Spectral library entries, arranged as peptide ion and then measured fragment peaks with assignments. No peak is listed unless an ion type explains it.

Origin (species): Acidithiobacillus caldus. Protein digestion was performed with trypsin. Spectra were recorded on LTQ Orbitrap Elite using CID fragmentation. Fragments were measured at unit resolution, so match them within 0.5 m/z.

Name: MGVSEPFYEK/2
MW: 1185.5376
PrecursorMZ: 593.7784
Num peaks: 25
189.01 13 b2
260.14 5 a3
276.09 4 y2
288.06 25 b3
357.14 4 b4-18
375.16 6 b4
439.19 7 y3
476.21 6 a5
486.16 16 b5-18
499.75 14 y8^2+
504.21 23 b5
528.22 4 y9^2+
584.65 47 precursor-18^2+
683.36 81 y5
684.30 11 y5 M+1
794.37 4 y6-18
812.35 32 y6
813.50 4 y6 M+1
899.40 100 y7
900.36 16 y7 M+1
911.46 5 b8
998.46 16 y8
1040.41 6 b9
1055.46 27 y9
1056.59 7 y9 M+1
Probability: 99%

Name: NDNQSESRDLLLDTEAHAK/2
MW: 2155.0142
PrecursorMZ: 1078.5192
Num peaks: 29
355.15 5 y3
426.23 10 y4
656.37 38 y6
657.34 15 y6 M+1
771.40 16 y7
884.34 14 y8
955.16 13 y17-18^2+
964.46 100 y17^2+
1046.42 22 b9
1069.79 24 precursor-18^2+
1110.58 13 y10
1111.63 8 y10 M+1
1159.52 6 b10
1225.65 6 y11
1272.58 19 b11
1273.56 6 b11 M+1
1385.67 19 b12
1386.70 13 b12 M+1
1468.80 8 y13
1469.79 5 y13 M+1
1483.69 9 b13-17
1484.67 7 b13-17 M+1
1500.71 53 b13
1501.73 37 b13 M+1
1730.81 16 b15
1731.80 13 b15 M+1
1784.76 6 b16-17
1801.85 27 b16
1802.80 20 b16 M+1
Probability: 99%

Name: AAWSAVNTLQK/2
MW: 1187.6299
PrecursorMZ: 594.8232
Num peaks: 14
469.26 13 b5-18
487.33 20 b5
489.39 13 y4
515.03 16 y9-18^2+
523.84 51 y9^2+
568.30 9 b6-18
586.06 100 precursor-18^2+
603.39 25 y5
702.49 47 y6
703.37 4 y6 M+1
773.53 20 y7
774.53 4 y7 M+1
860.51 18 y8
1042.56 14 b10
Probability: 99%

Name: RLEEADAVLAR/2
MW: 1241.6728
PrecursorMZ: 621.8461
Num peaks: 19
399.21 9 b3
500.41 8 a4
528.28 14 b4
529.37 100 y5
530.34 20 y5 M+1
599.43 21 b5
612.84 26 precursor-18^2+
697.35 17 b6-17
714.39 98 b6
715.41 41 y7
785.37 9 b7
844.54 19 y8
884.48 22 b8
885.46 8 b8 M+1
973.60 7 y9
997.58 9 b9
1068.61 19 b10
1086.61 16 y10
1087.66 9 y10 M+1
Probability: 99%